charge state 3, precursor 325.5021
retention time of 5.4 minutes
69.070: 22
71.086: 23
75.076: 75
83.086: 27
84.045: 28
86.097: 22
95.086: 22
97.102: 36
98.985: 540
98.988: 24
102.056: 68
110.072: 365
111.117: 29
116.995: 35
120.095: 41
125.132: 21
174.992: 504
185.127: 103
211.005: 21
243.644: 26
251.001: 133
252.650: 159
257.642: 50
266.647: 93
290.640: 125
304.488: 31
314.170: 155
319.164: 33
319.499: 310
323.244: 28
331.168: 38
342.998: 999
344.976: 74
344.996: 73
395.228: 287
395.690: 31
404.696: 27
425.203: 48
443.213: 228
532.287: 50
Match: R[Label:13C(6)15N(4)]IDHEER[Label:13C(6)15N(4)], very high
Modifications: a heavy SILAC label on R1 and a heavy SILAC label on R7
Mass error: +0.0 ppm
Matched intensity: 41%
Backbone bonds with an ion: 5 of 6
Residues the ladder does not order: I2-D3
Assigned peaks:
185.127 → y1
314.170 → y2
443.213 → y3
290.640 → y4++
404.696 → y6++
395.228 → b3
532.287 → b4
266.647 → b4++
331.168 → b5++
395.690 → b6++
425.203 → y3-H2O
257.642 → b4-H2O++
319.499 → precursor-H2O+++
84.045 → E-H2O immonium
86.097 → L/I immonium
102.056 → E immonium
110.072 → H immonium

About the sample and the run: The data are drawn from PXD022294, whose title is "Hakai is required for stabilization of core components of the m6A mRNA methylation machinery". The sample was obtained from Drosophila melanogaster. The sample: strain: S2R+; material: cells; silac mix: Hakai knockdown (heavy) vs lacZ control knockdown (light), forward. Cleavage enzyme: trypsin. Spectra were acquired by HCD fragmentation; the instrument was Q Exactive Plus.